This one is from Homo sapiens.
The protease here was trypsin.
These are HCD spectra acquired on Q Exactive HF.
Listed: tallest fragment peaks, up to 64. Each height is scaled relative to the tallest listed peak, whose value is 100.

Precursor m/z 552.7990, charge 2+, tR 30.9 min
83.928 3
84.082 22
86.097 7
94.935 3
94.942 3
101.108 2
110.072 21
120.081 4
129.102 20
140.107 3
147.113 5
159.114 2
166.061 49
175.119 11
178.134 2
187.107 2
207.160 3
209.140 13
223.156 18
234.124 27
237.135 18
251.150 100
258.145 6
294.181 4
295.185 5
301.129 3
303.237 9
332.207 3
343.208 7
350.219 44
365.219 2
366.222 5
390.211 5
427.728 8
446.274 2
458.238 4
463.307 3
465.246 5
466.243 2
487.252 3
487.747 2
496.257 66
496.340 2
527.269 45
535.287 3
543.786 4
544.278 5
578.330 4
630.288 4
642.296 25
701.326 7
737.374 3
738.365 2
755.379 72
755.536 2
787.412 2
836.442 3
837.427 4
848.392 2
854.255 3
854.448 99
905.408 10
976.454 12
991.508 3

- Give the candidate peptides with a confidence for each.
  IHVIDHSGAR, confident

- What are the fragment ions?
  175.119: y1 | 390.211: y4 | 527.269: y5 | 642.296: y6 | 755.379: y7 | 854.448: y8 | 427.728: y8^2+ | 991.508: y9 | 496.257: y9^2+ | 251.150: b2 | 350.219: b3 | 463.307: b4 | 578.330: b5 | 737.374: y7-18 | 836.442: y8-18 | 837.427: y8-17 | 487.252: y9-18^2+ | 487.747: y9-17^2+ | 332.207: b3-18 | 223.156: a2 | 209.140: int. HV-28 | 237.135: int. HV | 465.246: int. HVID | 86.097: imm. L/I | 110.072: imm. H